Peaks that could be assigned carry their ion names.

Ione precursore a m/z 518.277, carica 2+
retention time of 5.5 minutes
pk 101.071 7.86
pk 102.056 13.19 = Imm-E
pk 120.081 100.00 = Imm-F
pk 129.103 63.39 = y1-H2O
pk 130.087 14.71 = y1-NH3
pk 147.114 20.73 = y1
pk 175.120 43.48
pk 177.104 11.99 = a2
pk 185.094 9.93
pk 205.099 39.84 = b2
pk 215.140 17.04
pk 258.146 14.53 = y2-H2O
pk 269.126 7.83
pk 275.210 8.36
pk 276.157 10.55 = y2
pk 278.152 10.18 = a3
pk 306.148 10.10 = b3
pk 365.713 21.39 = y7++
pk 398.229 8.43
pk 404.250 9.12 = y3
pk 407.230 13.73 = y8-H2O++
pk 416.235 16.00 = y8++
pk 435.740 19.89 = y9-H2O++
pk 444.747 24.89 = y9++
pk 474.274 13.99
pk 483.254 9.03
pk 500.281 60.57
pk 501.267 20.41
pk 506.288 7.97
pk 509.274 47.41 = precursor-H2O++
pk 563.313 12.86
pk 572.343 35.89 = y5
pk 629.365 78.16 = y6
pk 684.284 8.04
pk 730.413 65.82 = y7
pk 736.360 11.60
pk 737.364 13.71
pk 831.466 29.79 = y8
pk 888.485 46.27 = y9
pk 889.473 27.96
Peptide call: FGTTGPAKEK (prob. 99%)
Modifications: none
Elemental formula: C46H74N12O15
Calculated mass: 1034.5397 Da
Matched intensity: 71%
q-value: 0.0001
Protein: RNA polymerase sigma factor 54 interaction domain protein (DEACI_1252, A0A8S0W7C9)
Neutral mass: 1034.539 Da

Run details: The sample comes from Acididesulfobacillus acetoxydans. The sample: strain: DSM 29876; material: cells; medium: anoxic basal medium with glycerol and yeast extract; time: mid-exponential phase; treatment: nitrate as electron acceptor (20 mM nitrate). Cleaved with trypsin. Mass spectrometer Orbitrap Exploris 480, fragmentation HCD.